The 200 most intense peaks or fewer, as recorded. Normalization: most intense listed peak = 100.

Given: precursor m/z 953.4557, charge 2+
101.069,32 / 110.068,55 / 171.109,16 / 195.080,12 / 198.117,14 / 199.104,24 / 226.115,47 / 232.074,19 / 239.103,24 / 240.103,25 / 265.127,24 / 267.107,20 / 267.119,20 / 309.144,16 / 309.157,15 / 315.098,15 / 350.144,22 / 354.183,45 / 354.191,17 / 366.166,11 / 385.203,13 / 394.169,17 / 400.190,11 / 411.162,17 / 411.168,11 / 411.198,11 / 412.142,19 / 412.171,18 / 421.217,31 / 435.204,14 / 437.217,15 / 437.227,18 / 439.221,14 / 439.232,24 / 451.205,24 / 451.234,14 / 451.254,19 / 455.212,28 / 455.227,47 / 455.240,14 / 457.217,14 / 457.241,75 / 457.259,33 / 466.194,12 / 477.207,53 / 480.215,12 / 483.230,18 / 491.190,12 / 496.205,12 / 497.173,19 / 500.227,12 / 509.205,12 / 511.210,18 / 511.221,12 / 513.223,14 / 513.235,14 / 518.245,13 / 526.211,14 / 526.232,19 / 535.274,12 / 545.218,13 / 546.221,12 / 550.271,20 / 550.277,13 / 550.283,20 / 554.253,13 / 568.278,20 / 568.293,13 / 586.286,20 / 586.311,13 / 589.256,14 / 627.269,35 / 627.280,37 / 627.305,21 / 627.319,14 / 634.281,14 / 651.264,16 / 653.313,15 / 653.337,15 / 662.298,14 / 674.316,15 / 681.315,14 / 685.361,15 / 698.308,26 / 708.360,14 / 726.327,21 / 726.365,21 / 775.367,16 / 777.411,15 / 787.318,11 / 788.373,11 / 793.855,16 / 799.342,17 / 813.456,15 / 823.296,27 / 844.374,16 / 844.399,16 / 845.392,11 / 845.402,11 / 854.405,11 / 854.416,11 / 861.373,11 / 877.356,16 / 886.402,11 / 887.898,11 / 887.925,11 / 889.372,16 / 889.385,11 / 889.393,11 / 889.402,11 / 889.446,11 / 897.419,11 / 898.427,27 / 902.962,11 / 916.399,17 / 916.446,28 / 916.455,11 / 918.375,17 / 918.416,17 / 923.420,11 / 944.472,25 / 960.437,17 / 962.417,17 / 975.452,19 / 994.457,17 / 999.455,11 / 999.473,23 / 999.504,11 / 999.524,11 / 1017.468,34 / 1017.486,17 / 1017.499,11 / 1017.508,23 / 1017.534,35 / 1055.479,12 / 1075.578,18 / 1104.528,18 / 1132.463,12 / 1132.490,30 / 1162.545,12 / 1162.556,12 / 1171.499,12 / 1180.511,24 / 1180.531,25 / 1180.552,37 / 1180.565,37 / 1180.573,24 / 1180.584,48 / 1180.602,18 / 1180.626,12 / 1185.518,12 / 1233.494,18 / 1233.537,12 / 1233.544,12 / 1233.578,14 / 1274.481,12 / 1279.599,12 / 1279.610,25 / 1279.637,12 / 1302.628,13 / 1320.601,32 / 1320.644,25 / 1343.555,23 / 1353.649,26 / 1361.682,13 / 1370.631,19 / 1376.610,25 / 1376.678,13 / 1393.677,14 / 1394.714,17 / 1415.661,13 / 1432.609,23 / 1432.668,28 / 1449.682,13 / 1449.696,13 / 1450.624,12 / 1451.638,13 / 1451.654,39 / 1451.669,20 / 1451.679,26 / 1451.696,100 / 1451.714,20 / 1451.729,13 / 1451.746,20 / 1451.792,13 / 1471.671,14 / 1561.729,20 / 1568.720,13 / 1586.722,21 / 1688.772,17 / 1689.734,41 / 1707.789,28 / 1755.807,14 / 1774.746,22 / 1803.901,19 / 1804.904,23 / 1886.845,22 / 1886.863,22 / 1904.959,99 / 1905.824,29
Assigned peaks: 101.069 immonium Q, 171.109 a2, 199.104 b2, 309.157 b3-18, 354.183 PQQ internal, 411.198 PQQG internal, 437.227 b4-18, 439.232 y4-18, 455.227 b4, 457.241 y4, 500.227 y9-18^2, 526.232 PQQGD internal, 568.278 y5-18, 586.286 y5, 627.269 b6, 685.361 y6, 708.360 b7-18, 726.327 b7, 793.855 b14^2, 844.374 b15^2, 845.392 y15-18^2, 854.405 y15^2, 887.898 b16^2, 889.372 b8, 898.427 y8-18, 916.399 y8, 999.473 y9-18, 1017.468 y9, 1162.545 y10-18, 1180.531 y10, 1279.610 y11, 1302.628 b12-18, 1320.601 b12, 1376.610 y12-18, 1432.609 b13-17, 1449.682 b13, 1451.654 y13, 1561.729 y14-18, 1568.720 b14-18, 1586.722 b14, 1689.734 y15-18, 1707.789 y15, 1774.746 b16
Assignment: TPQQGDVYTCQVEHTSL
Conf.: 0.99
Other possibilities: none close
Theoretical neutral mass: 1904.8574 Da; Intensity explained: 25%; Bonds covered: 12 of 16; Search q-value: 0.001; Taxon: Homo sapiens; Residues the ladder does not order: T1-P2, G5-D6, C10-Q11

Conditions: The sample analysed here came from Homo sapiens. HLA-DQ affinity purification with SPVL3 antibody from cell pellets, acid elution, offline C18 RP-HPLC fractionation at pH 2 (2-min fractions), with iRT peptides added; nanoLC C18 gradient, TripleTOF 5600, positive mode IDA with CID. Conditions of this sample: run type: fraction series; strain: IHW09075; material: HLA-homozygous B lymphoblastoid cells; medium: RPMI with 15% fetal bovine serum and sodium pyruvate; extract: HLA-DQ-bound peptides (SPVL3 antibody affinity eluate); fraction: RP-HPLC fraction 20. Enzyme field: none; sample not digested. Acquisition instrument: TripleTOF 5600.